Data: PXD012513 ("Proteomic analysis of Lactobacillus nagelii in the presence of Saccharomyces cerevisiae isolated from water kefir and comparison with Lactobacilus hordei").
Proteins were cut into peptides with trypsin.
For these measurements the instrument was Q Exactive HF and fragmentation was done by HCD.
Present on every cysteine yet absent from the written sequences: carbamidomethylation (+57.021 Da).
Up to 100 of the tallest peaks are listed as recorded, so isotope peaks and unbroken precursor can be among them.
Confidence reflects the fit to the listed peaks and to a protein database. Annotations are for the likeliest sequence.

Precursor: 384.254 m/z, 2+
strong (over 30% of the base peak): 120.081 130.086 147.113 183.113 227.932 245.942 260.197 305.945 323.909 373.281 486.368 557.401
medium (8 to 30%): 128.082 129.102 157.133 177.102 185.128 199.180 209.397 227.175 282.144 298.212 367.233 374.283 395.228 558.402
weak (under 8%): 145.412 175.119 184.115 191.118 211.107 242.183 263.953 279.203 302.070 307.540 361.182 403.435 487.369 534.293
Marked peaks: a2 (183.113) | y3 (373.281) | y2 (260.197) | y1 (147.113) | y5 (557.401) | y1-NH3 (130.086) | a4 (367.233) | y1-H2O (129.102) | internal-LI (227.175) | internal-LA (185.128) | internal-LA-CO (157.133) | internal-LAL (298.212) | b4 (395.228) | internal-LI-CO (199.180) | y5 isotope (558.402) | y3 isotope (374.283) | b2 (211.107) | y5++ (279.203) | a2 isotope (184.115)
Peptide call: [Gln->pyro-Glu]-QVLALIK (85%); or [Gln->pyro-Glu]-QVALLIK (10%)
Two adjacent residues could be the other way round.
Modifications: cyclisation to pyroglutamate on the N-terminus
Theoretical neutral mass: 766.4953 Da
Explained intensity: 58%
Bond coverage: 4 of 6
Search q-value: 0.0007
Protein match: Cytochrome B pre-mRNA-processing protein 1 (CBP1, P07252)
Position in protein: 37-43
Organism: Saccharomyces cerevisiae